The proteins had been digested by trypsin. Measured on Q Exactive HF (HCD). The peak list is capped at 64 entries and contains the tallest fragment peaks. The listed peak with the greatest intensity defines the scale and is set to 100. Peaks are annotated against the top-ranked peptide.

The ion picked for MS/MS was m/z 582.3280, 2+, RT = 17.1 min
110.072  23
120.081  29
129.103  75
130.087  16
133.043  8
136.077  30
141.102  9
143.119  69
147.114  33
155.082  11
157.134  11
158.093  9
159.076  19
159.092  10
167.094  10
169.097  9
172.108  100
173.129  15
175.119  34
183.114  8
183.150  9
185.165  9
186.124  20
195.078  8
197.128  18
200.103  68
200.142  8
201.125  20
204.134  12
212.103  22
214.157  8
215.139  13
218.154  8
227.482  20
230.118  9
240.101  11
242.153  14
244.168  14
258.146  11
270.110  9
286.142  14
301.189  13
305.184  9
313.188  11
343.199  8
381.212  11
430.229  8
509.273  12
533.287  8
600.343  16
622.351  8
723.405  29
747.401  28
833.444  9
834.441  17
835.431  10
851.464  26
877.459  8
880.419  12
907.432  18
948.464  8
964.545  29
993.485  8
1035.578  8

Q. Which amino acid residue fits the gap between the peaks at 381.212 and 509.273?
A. The two peaks differ by 128.061; this matches glutamine (Q), residue mass 128.059.

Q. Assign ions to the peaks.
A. y1-H2O 129.103, y1-NH3 130.087, Imm-Y 136.077, y1 147.114, a2 172.108, b2 200.103, y2-H2O 200.142, y2-NH3 201.125, y2 218.154, b3 313.188, int IQT 343.199, y3 381.212, y4 509.273, y5 622.351, y6 723.405, y7-H2O 833.444, y7-NH3 834.441, y7 851.464, y8 964.545, y9 1035.578

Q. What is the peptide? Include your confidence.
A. [+57.0215]-AAIQTLQYAK
Probability: 85%
Could also be: other, 15%

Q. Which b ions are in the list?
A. b2 and b3.

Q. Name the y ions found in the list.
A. y1, y2, y3, y4, y5, y6, y7, y8 and y9.